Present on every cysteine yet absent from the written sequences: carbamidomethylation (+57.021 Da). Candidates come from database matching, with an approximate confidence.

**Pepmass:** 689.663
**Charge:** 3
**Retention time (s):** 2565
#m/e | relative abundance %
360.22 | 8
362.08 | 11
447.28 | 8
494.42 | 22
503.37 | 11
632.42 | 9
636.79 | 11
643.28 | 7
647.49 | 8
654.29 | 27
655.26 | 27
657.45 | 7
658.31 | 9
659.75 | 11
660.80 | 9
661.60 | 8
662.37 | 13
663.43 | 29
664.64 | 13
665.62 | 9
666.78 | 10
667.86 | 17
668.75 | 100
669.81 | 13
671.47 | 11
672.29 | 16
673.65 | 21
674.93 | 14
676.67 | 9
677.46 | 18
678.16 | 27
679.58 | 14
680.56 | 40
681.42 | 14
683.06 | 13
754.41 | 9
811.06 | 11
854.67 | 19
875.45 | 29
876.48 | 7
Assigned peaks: 360.22 -> y4 | 447.28 -> y5 | 655.26 -> y12(2+) | 643.28 -> b6 | 754.41 -> b13(2+) | 811.06 -> b14(2+) | 854.67 -> b15(2+) | 672.29 -> y7-NH3
Rank 1: (+43.01)-RIEGSGDQIDTYELSGGAR
Confidence in the match: outside chance, 35%
Other candidates: anything else [favoured, 65%]
Neutral mass: 2065.967 Da

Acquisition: Organism: Mus musculus. Proteolytic enzyme: trypsin. For these measurements the instrument was Orbitrap Fusion ETD and fragmentation was done by CID. Low-resolution MS/MS; allow 0.5 m/z on fragment masses.